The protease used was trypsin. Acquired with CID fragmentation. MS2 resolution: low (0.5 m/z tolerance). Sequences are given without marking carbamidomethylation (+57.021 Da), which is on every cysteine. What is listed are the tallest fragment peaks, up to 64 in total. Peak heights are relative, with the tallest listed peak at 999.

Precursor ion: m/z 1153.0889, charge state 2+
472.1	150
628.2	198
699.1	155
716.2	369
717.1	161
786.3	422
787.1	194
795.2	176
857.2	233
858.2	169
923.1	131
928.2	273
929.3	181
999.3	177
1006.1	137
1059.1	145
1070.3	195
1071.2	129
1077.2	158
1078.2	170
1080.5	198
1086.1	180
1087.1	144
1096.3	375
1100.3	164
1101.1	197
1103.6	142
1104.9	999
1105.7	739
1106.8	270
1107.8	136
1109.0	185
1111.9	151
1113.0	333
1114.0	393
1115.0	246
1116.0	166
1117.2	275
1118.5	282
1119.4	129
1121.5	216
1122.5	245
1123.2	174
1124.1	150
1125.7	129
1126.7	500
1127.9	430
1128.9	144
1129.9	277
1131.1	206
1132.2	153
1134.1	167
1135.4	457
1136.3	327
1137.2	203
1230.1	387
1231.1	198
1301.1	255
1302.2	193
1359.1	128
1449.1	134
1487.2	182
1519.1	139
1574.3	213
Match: SFIEVNEEGTEAAAASAGVIALR (confident)
Modified residues: none
Calculated monoisotopic mass: 2304.1598 Da
Intensity explained: 16%
Bond coverage: 8 of 22
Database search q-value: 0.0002
Labelled peaks:
472.1 y4
628.2 y6
699.1 y7
786.3 y8
787.1 y8 13C
857.2 y9
928.2 y10
929.3 y10 13C
999.3 y11
1070.3 y12
1071.2 y12 13C
1078.2 a10